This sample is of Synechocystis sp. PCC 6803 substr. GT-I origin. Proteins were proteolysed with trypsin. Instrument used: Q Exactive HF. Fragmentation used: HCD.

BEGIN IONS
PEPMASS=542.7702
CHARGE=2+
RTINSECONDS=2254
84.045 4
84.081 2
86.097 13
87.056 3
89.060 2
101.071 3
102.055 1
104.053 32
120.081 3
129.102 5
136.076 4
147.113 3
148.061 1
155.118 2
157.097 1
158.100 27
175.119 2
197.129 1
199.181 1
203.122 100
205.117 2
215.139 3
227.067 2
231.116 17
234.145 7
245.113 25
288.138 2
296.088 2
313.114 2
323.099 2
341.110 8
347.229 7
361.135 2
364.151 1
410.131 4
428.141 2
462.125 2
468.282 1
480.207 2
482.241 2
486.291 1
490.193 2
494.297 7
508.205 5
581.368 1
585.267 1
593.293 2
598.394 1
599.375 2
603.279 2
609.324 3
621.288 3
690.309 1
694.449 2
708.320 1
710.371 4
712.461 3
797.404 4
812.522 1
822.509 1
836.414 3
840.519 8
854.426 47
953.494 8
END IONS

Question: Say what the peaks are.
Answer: 147.113 y1 | 234.145 y2 | 347.229 y3 | 494.297 y4 | 609.324 y5 | 710.371 y6 | 797.404 y7 | 854.426 y8 | 953.494 y9 | 231.116 b2 | 288.138 b3 | 129.102 y1-H2O | 836.414 y8-H2O | 203.122 a2 | 157.097 VG internal | 361.135 GSTD internal | 364.151 TDF internal | 84.081 imm. K-NH3 | 86.097 imm. L/I | 104.053 imm. M | 120.081 imm. F

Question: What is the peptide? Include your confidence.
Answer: MVGSTDFLSK
Estimated probability: 99%

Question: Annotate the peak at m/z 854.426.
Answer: Ion y8 is the peak at m/z 854.426: the last 8 residues (GSTDFLSK), charge 1+.